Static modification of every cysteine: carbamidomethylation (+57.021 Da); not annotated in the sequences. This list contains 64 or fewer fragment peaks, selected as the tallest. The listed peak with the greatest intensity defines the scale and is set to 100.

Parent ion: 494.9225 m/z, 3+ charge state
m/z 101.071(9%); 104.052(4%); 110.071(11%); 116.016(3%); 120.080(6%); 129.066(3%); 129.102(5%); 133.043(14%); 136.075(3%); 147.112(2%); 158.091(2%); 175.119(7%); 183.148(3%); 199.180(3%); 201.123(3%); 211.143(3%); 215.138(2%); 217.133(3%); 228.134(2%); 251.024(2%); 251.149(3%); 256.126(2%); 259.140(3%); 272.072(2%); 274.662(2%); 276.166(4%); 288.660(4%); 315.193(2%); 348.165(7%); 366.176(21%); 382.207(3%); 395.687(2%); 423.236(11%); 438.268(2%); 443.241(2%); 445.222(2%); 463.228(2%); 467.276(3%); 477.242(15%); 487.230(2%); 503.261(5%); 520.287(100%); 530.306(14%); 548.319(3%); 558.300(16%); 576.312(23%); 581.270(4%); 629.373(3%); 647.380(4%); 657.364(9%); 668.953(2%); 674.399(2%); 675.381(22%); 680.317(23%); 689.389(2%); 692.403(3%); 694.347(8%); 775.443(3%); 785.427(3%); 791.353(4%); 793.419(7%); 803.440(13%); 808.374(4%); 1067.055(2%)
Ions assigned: 101.071 -> immonium Q | 110.071 -> immonium H | 120.080 -> immonium F | 133.043 -> immonium C(cam) | 158.091 -> y1-NH3 | 175.119 -> y1 | 183.148 -> int. PL-CO | 201.123 -> a2 | 211.143 -> int. PL | 228.134 -> int. VQ | 259.140 -> y2-NH3 | 276.166 -> y2 | 288.660 -> b5++ | 348.165 -> b3-H2O | 366.176 -> b3 | 395.687 -> y6-H2O++ | 423.236 -> y3 | 438.268 -> int. PLVQ | 445.222 -> b4-H2O | 463.228 -> b4 | 503.261 -> y4-NH3 | 520.287 -> y4 | 548.319 -> a5 | 558.300 -> b5-H2O | 576.312 -> b5 | 657.364 -> b6-H2O | 675.381 -> b6 | 680.317 -> y5 | 775.443 -> a7 | 785.427 -> b7-H2O | 791.353 -> y6-NH3 | 803.440 -> b7 | 808.374 -> y6
Proposed peptides:
* EVHPLVQCPFTR [99%]
PTMs: only the fixed ones
Mass error: +0.5 ppm
Bonds covered: 9 of 11
Measured neutral mass: 1481.746 Da

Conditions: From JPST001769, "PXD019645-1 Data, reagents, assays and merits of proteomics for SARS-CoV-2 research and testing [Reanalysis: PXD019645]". Protein cleavage by trypsin. The instrument used was Orbitrap Fusion Lumos.